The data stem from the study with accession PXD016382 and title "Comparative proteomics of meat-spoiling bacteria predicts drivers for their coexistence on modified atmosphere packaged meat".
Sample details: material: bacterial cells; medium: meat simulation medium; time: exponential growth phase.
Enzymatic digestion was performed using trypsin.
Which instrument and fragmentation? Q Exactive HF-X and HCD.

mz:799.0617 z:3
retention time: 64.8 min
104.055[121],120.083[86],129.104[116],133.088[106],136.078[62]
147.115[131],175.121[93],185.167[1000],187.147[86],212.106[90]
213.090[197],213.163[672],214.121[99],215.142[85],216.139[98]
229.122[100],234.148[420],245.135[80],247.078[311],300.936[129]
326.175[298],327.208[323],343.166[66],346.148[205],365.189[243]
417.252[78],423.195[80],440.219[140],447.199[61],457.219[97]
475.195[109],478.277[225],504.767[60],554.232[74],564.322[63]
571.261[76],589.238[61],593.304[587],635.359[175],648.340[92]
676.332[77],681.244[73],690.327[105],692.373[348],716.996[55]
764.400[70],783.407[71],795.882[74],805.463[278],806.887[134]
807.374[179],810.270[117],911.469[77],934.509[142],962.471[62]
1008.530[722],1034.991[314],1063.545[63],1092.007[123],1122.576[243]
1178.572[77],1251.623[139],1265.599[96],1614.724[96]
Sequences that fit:
1. IVNPDLMPDLSDEELVDLMSK and a sodium ion in place of a proton (+21.982 Da), position not fixed by the fragments (prob. 90%)
Protein: Pyruvate dehydrogenase E1 component subunit alpha (pdhA, A0A2R8A0V9) | Protein positions: 34-54 | Precursor neutral mass: 2394.163 Da
Annotated peaks:
104.055[121] [M immonium],120.083[86] [none],129.104[116] [y1-H2O],133.088[106] [none],136.078[62] [none]
147.115[131] [y1],175.121[93] [none],185.167[1000] [a2],187.147[86] [none],212.106[90] [internal NP]
213.090[197] [internal PD],213.163[672] [b2],214.121[99] [internal VN],215.142[85] [none],216.139[98] [y2-H2O]
229.122[100] [internal DL],234.148[420] [y2],245.135[80] [internal LM],247.078[311] [none],300.936[129] [none]
326.175[298] [internal PDL],327.208[323] [b3],343.166[66] [none],346.148[205] [none],365.189[243] [y3]
417.252[78] [none],423.195[80] [none],440.219[140] [internal NPDL],447.199[61] [internal DLMS],457.219[97] [internal PDLM]
475.195[109] [none],478.277[225] [y4],504.767[60] [none],554.232[74] [none],564.322[63] [none]
571.261[76] [none],589.238[61] [none],593.304[587] [y5],635.359[175] [b6-NH3],648.340[92] [none]
676.332[77] [none],681.244[73] [none],690.327[105] [y18^3+],692.373[348] [y6],716.996[55] [none]
764.400[70] [none],783.407[71] [b7],795.882[74] [none],805.463[278] [y7],806.887[134] [y14^2+]
807.374[179] [none],810.270[117] [none],911.469[77] [none],934.509[142] [y8],962.471[62] [none]
1008.530[722] [none],1034.991[314] [y18^2+],1063.545[63] [y9],1092.007[123] [y19^2+],1122.576[243] [none]
1178.572[77] [y10],1251.623[139] [none],1265.599[96] [y11],1614.724[96] [none]